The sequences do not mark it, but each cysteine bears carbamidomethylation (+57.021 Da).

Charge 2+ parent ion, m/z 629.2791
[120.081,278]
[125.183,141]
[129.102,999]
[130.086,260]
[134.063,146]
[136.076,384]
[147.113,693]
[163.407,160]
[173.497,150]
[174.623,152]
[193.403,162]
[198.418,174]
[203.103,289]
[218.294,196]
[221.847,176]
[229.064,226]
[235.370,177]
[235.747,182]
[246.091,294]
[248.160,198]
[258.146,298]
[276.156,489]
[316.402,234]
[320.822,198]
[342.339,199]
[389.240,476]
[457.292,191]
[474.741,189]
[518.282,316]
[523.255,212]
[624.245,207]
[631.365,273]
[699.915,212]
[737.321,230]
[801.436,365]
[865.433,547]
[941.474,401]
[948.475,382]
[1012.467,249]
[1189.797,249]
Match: MNM(ox)SM(ox)LEIEK
P(correct): 99%
Modified residues: oxidation on M3 and oxidation on M5; Calculated monoisotopic mass: 1256.5451 Da; Mass error: -1.1 ppm; Bond coverage: 7 of 9; Order not shown by the fragments: M1-N2, S4-M5
Fragment annotation: 129.102 [y1-H2O], 130.086 [y1-NH3], 147.113 [y1], 229.064 [b2-NH3], 246.091 [b2], 258.146 [y2-H2O], 276.156 [y2], 389.240 [y3], 518.282 [y4], 631.365 [y5], 801.436 [y7-CH4SO], 865.433 [y7], 948.475 [y8-CH4SO], 1012.467 [y8]

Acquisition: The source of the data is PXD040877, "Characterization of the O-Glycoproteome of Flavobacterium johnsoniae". The origin of the sample is Flavobacterium johnsoniae UW101. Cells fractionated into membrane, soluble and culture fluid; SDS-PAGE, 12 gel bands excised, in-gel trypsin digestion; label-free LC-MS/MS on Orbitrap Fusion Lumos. Conditions of this sample: strain: UW101; extract: SDS-PAGE gel bands, trypsin digest. Protein cleavage by trypsin. Note that the instrument was Orbitrap Fusion Lumos.